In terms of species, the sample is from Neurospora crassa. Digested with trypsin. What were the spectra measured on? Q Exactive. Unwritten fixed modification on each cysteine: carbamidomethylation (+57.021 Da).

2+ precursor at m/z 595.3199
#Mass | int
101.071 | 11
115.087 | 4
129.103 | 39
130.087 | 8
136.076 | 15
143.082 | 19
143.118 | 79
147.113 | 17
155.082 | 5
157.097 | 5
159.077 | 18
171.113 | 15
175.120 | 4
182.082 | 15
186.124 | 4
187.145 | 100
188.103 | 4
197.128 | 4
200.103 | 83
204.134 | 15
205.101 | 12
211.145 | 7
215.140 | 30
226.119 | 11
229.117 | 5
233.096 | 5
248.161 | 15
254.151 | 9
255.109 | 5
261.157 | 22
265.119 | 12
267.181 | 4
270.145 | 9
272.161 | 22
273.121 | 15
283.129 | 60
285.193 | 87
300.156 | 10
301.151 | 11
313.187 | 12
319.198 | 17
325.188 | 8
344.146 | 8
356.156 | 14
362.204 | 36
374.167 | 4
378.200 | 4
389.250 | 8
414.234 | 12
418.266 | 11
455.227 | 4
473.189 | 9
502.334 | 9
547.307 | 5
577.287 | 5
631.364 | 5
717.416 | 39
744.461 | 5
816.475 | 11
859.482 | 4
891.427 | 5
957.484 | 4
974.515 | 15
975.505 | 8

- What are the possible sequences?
  TGNTVGLEVATK, 0.90

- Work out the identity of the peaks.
  129.103 = y1-H2O; 130.087 = y1-NH3; 147.113 = y1; 159.077 = b2; 248.161 = y2; 255.109 = b3-H2O; 273.121 = b3; 319.198 = y3; 356.156 = b4-H2O; 374.167 = b4; 418.266 = y4; 455.227 = b5-H2O; 547.307 = y5; 717.416 = y7

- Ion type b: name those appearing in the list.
  b2, b3 and b4.

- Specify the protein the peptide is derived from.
  Mitochondrial outer membrane protein porin (B7H23.070, P07144), residues 213 to 224.

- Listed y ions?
  y1, y2, y3, y4, y5 and y7.